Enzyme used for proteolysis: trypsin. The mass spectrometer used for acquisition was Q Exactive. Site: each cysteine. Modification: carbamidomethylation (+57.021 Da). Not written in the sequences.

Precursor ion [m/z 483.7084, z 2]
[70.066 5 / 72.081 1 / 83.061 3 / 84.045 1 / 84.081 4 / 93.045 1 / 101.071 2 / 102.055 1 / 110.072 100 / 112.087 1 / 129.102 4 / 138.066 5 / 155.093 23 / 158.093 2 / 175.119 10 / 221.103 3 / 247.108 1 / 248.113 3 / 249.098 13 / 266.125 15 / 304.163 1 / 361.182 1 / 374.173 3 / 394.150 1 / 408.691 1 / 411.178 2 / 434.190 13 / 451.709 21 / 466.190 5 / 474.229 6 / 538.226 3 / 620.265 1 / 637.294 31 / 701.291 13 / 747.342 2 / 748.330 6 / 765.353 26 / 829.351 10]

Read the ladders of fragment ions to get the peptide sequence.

The 2+ precursor at m/z 483.7084 corresponds to a neutral mass of 965.402 Da.

The y series goes from the C-terminus, and its starting value is water plus a proton (19.018):
y1 175.119: +156.101 = R
y2 304.163: +129.044 = E
y4 538.226: +234.063 = a gap consistent with M(+15.99) + S
y5 701.291: +163.065 = Y
y6 829.351: +128.060 = Q
Between the last y ion and the whole peptide (MH+): 137.06 = H

Sequence with mass gaps: HQY<234.063>ER.

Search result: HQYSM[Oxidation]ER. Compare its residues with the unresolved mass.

SM[Oxidation] weighs 234.067, for the gap of 234.063.
Total: 965.403 Da calculated, 965.402 Da from the precursor.

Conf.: confident
Identified fragments: 110.072 -> imm. H | 637.294 -> y(5)-CH4SO | 765.353 -> y(6)-CH4SO | 451.709 -> parent-CH4SO^2 | 266.125 -> b(2) | 249.098 -> b(2)-NH3 | 701.291 -> y(5) | 829.351 -> y(6) | 175.119 -> y(1) | 474.229 -> y(4)-CH4SO | 248.113 -> b(2)-H2O | 538.226 -> y(4) | 411.178 -> b(3)-H2O | 101.071 -> imm. Q | 158.093 -> y(1)-NH3 | 304.163 -> y(2) | 84.045 -> imm. E-H2O | 102.055 -> imm. E | 112.087 -> imm. R-NH3